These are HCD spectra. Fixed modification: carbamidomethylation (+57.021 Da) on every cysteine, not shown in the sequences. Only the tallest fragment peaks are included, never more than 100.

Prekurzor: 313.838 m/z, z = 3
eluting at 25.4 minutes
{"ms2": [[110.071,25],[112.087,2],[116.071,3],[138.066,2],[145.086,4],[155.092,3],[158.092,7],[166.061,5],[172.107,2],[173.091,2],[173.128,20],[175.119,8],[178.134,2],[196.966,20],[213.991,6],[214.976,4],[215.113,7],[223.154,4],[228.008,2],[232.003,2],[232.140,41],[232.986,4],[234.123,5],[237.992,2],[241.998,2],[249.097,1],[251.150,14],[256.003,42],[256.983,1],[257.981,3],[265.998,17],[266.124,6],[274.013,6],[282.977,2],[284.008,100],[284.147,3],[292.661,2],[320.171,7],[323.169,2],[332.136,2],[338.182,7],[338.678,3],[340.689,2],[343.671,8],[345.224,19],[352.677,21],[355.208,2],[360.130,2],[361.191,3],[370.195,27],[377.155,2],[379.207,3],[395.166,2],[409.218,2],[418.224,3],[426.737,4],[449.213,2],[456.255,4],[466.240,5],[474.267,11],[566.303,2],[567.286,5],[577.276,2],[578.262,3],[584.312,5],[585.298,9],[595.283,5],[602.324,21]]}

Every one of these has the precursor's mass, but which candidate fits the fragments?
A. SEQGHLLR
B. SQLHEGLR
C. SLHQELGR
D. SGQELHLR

Final answer: C, SLHQELGR. Matched b and y ions by option: 2 for A, 6 for B, 10 for C and 2 for D.

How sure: 99%
Annotated peaks: 110.071 is immonium H; 112.087 is immonium R-NH3; 158.092 is y1-NH3; 173.128 is a2; 175.119 is y1; 215.113 is y2-NH3; 223.154 is internal LH-CO; 232.140 is y2; 251.150 is internal LH; 266.124 is internal HQ; 292.661 is y5-H2O++; 320.171 is b3-H2O; 338.182 is b3; 345.224 is y3; 361.191 is y6-H2O++; 370.195 is y6++; 377.155 is internal HQE-H2O; 379.207 is internal LHQ; 395.166 is internal HQE; 418.224 is y7-NH3++; 426.737 is y7++; 449.213 is b4-NH3; 456.255 is y4-H2O; 466.240 is b4; 474.267 is y4; 567.286 is a5; 577.276 is b5-H2O; 584.312 is y5-H2O; 585.298 is y5-NH3; 595.283 is b5; 602.324 is y5